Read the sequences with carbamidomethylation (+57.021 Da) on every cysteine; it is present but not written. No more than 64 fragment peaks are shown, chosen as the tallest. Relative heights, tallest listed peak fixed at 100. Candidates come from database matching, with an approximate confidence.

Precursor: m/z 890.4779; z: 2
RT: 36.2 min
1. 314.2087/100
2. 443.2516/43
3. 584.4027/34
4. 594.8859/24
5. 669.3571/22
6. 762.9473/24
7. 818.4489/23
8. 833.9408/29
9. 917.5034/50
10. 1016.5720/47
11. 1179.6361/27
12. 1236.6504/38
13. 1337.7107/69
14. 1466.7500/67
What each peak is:
| m/z | ion |
|---|---|
| 818.4489 | y7 |
| 917.5034 | y8 +V |
| 1016.5720 | y9 +V |
| 1179.6361 | y10 +Y |
| 1236.6504 | y11 +G |
| 1337.7107 | y12 +T |
| 669.3571 | y12^2 |
| 1466.7500 | y13 +E |
| 833.9408 | y14^2 +K[+72.0211] |
| 314.2087 | b2 +LK[+72.0211] |
| 443.2516 | b3 +E |
Candidate: LK[+72.0211]ETGYVVERPSTTK - moderate

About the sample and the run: Biological source: Homo sapiens. The sample: strain: HepG2; material: cells; health: hepatoblastoma; genotype: SIRT1 knockout; extract: lysine lactylation peptide enrichment (pan anti-Kla). Proteins were digested with trypsin. How were the spectra acquired? On Q Exactive HF, using HCD.